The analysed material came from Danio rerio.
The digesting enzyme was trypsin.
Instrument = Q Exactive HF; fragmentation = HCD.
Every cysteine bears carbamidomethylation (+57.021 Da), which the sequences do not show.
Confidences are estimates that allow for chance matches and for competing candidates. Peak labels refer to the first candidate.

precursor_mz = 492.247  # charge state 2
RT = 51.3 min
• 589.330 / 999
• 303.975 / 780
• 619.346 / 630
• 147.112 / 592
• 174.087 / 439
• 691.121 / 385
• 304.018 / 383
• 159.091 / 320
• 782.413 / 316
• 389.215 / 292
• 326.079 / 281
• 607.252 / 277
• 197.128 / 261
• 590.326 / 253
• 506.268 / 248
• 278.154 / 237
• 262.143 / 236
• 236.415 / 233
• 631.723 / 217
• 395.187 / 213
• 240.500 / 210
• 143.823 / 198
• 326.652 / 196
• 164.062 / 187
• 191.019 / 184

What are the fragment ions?
147.112: y1 +K, 278.154: y2 +M, 506.268: y4 +EV, 619.346: y5 +L, 782.413: y6 +Y, 174.087: a2

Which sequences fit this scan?
NSYLEVMK
P(correct): 99%

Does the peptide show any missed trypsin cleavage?
Missed cleavages: none.